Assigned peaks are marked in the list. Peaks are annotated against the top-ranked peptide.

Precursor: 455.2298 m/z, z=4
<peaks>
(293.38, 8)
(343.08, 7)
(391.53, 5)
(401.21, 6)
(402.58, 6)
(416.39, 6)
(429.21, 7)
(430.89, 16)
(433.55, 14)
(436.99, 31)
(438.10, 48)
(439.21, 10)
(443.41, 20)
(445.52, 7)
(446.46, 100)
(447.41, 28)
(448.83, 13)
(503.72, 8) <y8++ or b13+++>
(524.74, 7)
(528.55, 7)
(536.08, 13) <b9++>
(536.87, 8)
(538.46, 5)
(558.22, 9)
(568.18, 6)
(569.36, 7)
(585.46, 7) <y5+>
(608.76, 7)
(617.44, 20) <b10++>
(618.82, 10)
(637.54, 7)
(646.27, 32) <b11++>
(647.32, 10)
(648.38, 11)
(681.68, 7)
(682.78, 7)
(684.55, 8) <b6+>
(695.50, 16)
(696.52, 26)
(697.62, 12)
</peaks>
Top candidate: KPDEITKEEYGAFYK
Conf.: very strong
Runners-up: none
PTMs: none | Monoisotopic mass: 1816.8883 Da | Precursor error: +1.0 ppm | Backbone bonds with an ion: 4 of 14 | Neutral mass: 1816.890 Da | Order not shown by the fragments: K1-T6, K7-E9, A12-K15

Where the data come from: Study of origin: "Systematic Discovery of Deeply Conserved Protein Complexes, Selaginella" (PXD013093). The origin of the sample is Selaginella moellendorffii. The peptides result from digestion with trypsin. Instrument = Orbitrap Fusion Lumos. The fragment scans are low resolution (about ±0.5 m/z).